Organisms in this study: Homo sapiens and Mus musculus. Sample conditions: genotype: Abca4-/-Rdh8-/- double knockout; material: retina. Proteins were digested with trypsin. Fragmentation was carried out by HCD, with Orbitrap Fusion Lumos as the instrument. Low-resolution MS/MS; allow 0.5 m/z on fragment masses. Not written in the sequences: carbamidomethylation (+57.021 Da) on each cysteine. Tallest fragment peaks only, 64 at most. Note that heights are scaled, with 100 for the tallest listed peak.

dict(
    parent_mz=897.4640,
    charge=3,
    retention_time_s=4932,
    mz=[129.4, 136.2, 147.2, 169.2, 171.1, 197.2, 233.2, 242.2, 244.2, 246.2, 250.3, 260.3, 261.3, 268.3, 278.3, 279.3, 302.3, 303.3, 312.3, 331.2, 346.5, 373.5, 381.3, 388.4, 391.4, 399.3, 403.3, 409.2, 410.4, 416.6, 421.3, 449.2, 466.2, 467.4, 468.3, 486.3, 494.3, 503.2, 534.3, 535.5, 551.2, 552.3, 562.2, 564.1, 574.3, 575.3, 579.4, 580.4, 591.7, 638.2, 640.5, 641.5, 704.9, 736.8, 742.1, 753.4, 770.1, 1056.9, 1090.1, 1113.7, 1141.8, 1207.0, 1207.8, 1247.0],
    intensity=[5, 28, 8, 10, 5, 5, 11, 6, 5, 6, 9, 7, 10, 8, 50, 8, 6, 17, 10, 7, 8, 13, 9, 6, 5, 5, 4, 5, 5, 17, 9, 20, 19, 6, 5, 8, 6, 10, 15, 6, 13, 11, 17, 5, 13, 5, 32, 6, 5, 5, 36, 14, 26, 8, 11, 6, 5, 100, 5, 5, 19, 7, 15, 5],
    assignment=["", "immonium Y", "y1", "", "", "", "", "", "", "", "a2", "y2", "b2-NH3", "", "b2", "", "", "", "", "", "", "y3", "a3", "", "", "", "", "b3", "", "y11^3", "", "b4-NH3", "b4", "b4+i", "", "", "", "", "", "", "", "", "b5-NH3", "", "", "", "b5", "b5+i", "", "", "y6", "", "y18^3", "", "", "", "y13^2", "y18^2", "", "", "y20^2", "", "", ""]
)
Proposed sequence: YNMGLPVDFDQ[Deamidated]YNELHLPAVILK (40%) or YNMGLPVDFDQYNELHLPAVILK isolated at M+1 (40%) or YNMGLPVDFDQYN[Deamidated]ELHLPAVILK (10%)
Neutral mass: 2689.370 Da